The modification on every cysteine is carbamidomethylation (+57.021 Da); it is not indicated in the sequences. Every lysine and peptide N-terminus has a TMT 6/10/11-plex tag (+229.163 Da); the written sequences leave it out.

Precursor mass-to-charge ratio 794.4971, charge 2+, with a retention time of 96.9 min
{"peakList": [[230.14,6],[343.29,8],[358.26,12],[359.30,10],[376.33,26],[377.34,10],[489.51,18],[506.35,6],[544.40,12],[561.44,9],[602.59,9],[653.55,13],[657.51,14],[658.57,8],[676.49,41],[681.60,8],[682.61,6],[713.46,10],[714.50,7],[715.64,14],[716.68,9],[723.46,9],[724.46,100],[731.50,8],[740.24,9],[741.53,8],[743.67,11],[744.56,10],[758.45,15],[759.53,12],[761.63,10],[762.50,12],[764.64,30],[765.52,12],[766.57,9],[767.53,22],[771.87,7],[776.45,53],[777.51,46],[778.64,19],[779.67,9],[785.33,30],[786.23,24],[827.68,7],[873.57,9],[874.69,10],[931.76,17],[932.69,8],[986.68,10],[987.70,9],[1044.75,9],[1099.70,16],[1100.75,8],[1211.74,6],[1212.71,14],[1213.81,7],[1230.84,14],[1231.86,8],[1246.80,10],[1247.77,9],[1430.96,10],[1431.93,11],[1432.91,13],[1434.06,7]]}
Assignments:
- 376.33: y1
- 489.51: y2
- 931.76: y6
- 1099.70: b7
- 1212.71: b8
- 715.64: y4
- 1230.84: y8
- 657.51: b3
- 358.26: b1
- 544.40: b2
- 986.68: b6
- 873.57: b5
- 602.59: y3
- 1044.75: y7
- 1100.75: b7 13C
- 1231.86: y8 13C
- 658.57: b3 13C
- 932.69: y6 13C
- 827.68: y5-NH3
Leading candidate: QWLSELLLK, very high, 99%
Modified residues: only the fixed ones
Chemical formula: C70[13C]8H128N14[15N]2O18
Theoretical neutral mass: 1586.9802 Da
Intensity explained: 25%
Bonds covered: 7 of 8
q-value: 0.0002

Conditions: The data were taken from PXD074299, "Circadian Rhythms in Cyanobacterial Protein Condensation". The sample was obtained from Synechococcus elongatus PCC 7942 = FACHB-805. Protein cleavage by trypsin. Fragment spectra were generated by CID and measured on Orbitrap Fusion Lumos. Fragment tolerance: 0.5 m/z.